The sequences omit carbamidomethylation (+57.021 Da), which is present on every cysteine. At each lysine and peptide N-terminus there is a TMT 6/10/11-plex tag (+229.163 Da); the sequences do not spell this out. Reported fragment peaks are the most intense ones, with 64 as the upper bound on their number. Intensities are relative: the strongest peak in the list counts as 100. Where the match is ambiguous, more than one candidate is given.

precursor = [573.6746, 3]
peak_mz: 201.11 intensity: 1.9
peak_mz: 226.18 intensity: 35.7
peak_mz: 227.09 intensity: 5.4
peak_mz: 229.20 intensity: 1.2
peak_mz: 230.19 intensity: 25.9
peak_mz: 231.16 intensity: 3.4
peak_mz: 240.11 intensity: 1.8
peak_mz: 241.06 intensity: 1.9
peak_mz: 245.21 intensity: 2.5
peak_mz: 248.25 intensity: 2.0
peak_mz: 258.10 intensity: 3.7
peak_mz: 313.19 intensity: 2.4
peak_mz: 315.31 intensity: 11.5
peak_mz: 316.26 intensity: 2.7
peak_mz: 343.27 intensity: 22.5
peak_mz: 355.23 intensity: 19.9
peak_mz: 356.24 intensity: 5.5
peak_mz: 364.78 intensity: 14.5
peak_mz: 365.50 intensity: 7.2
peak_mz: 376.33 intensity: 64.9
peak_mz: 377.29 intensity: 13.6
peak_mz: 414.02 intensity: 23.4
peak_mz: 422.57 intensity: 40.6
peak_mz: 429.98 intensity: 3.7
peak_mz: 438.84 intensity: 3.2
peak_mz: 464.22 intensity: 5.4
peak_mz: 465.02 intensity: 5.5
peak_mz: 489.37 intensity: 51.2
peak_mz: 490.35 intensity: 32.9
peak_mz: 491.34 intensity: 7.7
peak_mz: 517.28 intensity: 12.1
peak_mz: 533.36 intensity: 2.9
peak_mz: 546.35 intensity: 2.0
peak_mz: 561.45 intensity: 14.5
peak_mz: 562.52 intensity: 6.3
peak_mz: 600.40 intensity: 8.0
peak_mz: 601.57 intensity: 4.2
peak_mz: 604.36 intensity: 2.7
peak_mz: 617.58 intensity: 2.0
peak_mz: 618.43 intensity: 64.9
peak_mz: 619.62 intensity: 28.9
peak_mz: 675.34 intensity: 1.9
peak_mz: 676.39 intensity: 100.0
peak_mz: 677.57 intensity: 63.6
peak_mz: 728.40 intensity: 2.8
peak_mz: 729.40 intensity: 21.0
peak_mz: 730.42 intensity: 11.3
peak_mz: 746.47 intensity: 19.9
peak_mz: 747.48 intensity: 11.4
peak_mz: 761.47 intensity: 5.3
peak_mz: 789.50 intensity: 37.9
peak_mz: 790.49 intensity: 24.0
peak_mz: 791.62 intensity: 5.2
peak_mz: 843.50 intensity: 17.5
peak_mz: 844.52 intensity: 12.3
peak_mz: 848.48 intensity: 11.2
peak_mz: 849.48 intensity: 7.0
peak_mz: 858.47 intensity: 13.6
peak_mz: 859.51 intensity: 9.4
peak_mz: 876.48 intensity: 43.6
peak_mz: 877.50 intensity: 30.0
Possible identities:
1) IFADLSPQEIK (confidence 99%)
Mods: only the fixed ones | Elemental formula: C74[13C]8H133N15[15N]2O22 | Share of listed intensity explained: 68% | Backbone bonds with an ion: 9 of 10 | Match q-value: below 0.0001 | From protein: Diamine oxidase [copper-containing] (Aoc1, Q8JZQ5) | Species: Mus musculus | Residues whose order the peaks leave open: F2-A3
Labelled peaks:
y(2)++ 245.21
a(1) 315.31
b(1) 343.27
y(1) 376.33
y(1) isotope 377.29
y(5)++ 422.57
b(6)++ 438.84
y(2) 489.37
a(3) 533.36
b(3) 561.45
b(3) isotope 562.52
y(3)-H2O 600.40
y(3)-H2O isotope 601.57
y(3) 618.43
y(3) isotope 619.62
b(4) 676.39
y(4)-H2O 728.40
y(4)-NH3 729.40
y(4)-NH3 isotope 730.42
y(4) 746.47
y(4) isotope 747.48
b(5) 789.50
b(5) isotope 790.49
y(5) 843.50
y(5) isotope 844.52
b(6)-H2O 858.47
b(6)-H2O isotope 859.51
b(6) 876.48
b(6) isotope 877.50

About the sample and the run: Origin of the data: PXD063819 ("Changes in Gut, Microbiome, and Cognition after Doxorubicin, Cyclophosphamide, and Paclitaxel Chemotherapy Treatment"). Origin (species): Mus musculus. Proteolytic enzyme: trypsin. Spectra from Orbitrap Eclipse. Expect fragment mass errors of up to 0.5 m/z.